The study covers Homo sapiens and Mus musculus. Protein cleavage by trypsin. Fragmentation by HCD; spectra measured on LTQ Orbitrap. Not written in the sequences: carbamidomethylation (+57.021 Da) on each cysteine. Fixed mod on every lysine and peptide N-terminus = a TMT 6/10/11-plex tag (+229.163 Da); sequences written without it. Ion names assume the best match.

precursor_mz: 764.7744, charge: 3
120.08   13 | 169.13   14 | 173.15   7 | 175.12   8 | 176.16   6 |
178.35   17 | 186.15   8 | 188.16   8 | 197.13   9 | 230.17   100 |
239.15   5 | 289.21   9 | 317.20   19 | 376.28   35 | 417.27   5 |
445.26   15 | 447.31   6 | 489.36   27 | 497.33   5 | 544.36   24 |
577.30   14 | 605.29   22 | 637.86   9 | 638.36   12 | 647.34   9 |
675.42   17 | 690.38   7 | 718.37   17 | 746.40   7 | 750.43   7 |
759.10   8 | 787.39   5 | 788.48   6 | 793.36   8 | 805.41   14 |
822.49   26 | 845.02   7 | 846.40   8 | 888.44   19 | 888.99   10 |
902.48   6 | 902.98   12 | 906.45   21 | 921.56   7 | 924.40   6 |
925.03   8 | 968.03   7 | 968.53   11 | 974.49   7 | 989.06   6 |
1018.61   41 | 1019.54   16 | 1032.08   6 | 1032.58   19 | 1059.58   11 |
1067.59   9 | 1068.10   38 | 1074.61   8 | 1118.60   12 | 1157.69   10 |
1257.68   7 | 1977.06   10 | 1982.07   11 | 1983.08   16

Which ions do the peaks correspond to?
230.17 (tag ion), 1018.61 (y7+), 376.28 (y1+), 489.36 (y2+), 822.49 (y5+), 605.29 (b3+), 906.45 (b6+), 317.20 (b1+), 888.44 (b6-H2O+), 675.42 (y4+), 718.37 (b4+), 1019.54 (b7+), 445.26 (b2+), 805.41 (b5+), 169.13 (int PV-CO), 577.30 (a3+), 120.08 (imm F), 902.98 (b14++ M+1), 638.36 (b9++ M+1), 1118.60 (b8+), 1157.69 (y8-NH3+), 197.13 (int PV), 637.86 (b9++), 289.21 (a1+), 759.10 (prec-NH3+++), 1257.68 (b9-NH3+), 690.38 (a4+), 921.56 (y6+), 902.48 (b14++), 787.39 (b5-H2O+), 417.27 (a2+)

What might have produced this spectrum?
SQCLSTLVRPVFGELK
Confidence: very high, 99%